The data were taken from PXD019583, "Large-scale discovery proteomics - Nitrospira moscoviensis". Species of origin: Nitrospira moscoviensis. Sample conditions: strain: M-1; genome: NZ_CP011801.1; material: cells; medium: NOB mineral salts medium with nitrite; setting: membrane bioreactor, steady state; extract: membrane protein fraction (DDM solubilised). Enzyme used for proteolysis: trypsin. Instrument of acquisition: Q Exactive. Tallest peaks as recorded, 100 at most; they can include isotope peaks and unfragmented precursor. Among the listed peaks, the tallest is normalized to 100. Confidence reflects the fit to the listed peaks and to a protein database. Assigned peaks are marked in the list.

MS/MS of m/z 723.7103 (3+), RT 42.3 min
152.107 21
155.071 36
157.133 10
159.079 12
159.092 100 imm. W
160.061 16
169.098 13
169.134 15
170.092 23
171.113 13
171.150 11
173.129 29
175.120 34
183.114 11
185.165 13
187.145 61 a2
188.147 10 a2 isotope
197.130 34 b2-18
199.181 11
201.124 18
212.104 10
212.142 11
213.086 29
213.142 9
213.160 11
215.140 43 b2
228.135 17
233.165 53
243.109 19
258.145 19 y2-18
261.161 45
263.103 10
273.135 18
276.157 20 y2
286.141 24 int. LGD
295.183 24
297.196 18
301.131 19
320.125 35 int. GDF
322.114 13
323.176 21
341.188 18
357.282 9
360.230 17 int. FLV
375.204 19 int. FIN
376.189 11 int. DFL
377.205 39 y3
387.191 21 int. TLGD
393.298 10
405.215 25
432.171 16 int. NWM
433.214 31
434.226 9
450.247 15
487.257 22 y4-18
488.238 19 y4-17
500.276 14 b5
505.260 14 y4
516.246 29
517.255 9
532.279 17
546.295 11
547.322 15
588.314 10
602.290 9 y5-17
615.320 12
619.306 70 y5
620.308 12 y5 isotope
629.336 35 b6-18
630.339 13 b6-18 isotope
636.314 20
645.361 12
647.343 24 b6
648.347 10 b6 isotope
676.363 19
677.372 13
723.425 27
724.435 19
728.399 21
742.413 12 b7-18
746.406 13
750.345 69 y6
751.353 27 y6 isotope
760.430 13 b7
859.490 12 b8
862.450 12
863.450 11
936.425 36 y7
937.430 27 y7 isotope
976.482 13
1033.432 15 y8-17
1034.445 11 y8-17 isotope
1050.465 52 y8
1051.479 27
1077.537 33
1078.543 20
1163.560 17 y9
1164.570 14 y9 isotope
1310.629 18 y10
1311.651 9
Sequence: ITLGDFLVFINWMNQTEK 99%
Modified residues: none | Elemental formula: C101H153N23O28S | Error: +5.3 ppm | Bonds covered: 13 of 17 | Taxon: Nitrospira moscoviensis